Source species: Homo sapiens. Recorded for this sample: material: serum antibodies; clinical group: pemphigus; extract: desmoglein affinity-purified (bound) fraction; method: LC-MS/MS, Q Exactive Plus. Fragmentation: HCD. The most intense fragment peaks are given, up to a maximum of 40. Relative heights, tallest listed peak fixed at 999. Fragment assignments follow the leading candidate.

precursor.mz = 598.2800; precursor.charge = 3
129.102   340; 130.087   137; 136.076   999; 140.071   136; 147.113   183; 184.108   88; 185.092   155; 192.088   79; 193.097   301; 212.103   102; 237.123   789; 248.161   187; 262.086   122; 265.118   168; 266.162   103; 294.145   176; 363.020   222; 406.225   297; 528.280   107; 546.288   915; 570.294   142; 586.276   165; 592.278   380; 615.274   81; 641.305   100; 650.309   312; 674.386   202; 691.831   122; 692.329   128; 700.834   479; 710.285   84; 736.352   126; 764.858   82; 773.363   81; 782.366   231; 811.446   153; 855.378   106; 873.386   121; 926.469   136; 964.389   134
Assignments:
| m/z | ion |
|---|---|
| 129.102 | y1-H2O |
| 130.087 | y1-NH3 |
| 136.076 | Y immonium |
| 147.113 | y1 |
| 185.092 | internal-PS |
| 212.103 | b2-H2O |
| 237.123 | internal-TY-CO |
| 248.161 | y2 |
| 262.086 | internal-TC(cam) |
| 265.118 | internal-TY |
| 266.162 | internal-HK |
| 406.225 | y7^2 |
| 528.280 | y5-H2O |
| 546.288 | y5 |
| 570.294 | y10^2 |
| 592.278 | precursor-H2O^3 |
| 615.274 | b10-H2O^2 |
| 641.305 | y11-H2O^2 |
| 650.309 | y11^2 |
| 674.386 | y6 |
| 691.831 | y12-H2O^2 |
| 692.329 | y12-H2O^2 isotope |
| 700.834 | y12^2 |
| 773.363 | y13-H2O^2 |
| 782.366 | y13^2 |
| 811.446 | y7 |
| 926.469 | y8 |
| 964.389 | b8-H2O |
Interpretation: QTYTC(cam)NVN(deam)HKPSNTK
Estimated probability: 95%
Next best: none found
Modifications: carbamidomethylation on C5 and deamidation on N8 | Mass error: -1.6 ppm | Explained intensity: 81% | Bond coverage: 10 of 14 | Neutral mass: 1791.818 Da | Stretches of unproven order: Q1-T2, N6-V7, P11-N13